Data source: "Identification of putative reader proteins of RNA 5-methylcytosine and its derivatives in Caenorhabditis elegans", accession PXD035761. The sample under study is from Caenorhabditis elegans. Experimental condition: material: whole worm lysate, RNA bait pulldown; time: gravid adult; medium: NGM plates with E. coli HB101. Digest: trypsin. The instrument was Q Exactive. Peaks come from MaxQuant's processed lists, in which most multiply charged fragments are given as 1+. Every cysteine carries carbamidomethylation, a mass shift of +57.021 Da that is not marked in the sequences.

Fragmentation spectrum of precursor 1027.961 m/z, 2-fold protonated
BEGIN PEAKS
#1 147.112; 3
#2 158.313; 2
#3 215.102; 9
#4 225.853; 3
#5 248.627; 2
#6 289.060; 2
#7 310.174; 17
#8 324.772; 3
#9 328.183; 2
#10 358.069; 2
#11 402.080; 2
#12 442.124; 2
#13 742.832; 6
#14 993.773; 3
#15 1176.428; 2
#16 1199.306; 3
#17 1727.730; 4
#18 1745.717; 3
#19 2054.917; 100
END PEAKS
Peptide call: (ac)-ATLEDGTSEDRVANDEYK (60%)
Fragment matches:
147.112 y(1)
215.102 b(2)
310.174 y(2)
328.183 b(3)
742.832 b(14)-NH3++
1727.730 y(15)
1745.717 b(16)
2054.917 prec